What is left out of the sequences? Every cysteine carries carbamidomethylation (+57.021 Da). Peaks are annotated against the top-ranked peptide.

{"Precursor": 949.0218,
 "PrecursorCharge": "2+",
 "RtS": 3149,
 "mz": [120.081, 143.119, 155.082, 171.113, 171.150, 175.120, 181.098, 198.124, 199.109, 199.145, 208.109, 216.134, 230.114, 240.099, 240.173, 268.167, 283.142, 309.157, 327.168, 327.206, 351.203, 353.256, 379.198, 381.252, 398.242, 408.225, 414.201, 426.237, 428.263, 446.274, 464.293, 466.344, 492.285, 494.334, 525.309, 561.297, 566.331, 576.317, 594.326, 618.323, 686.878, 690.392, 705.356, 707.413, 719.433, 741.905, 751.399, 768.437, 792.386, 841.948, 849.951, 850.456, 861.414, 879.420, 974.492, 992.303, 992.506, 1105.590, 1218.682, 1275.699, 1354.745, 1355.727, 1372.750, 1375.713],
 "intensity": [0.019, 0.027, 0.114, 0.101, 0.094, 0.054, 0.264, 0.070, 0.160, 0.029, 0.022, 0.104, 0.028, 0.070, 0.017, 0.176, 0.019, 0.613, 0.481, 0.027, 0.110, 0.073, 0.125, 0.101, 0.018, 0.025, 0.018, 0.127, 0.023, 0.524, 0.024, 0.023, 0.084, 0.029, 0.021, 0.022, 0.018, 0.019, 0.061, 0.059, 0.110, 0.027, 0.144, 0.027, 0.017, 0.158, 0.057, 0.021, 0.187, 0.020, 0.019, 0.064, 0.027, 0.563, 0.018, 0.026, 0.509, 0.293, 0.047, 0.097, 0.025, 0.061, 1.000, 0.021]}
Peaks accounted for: internal GL-28 143.119, internal PG 155.082, internal GL 171.113, a2 171.150, y1 175.120, internal PT-18 181.098, internal PT 199.109, b2 199.145, internal TQ 230.114, internal PGL 268.167, internal QPG 283.142, internal PTQ-18 309.157, internal PTQ 327.168, internal PGLL 381.252, internal VPTQ 426.237, y4-18 428.263, y4 446.274, internal PGLLL 494.334, b5 525.309, y5 561.297, internal PTQPGL 594.326, y6 618.323, y14(2+) 686.878, y7 705.356, y15-18(2+) 741.905, y8 792.386, y17(2+) 849.951, y9-18 861.414, y9 879.420, y10-18 974.492, y10 992.506, y11 1105.590, y12 1218.682, y13 1275.699, y14-18 1354.745, y14-17 1355.727, y14 1372.750
Best match: VVPTQPGLLLSSSGDGTLR, 99%
PTMs: none; Chemical formula: C82H141N23O28; Precursor error: -1.4 ppm; Intensity explained: 85%; Organism: Homo sapiens; Stretches of unproven order: P3-Q5, G16-L18

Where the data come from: Source species: Homo sapiens. Fragmented using HCD.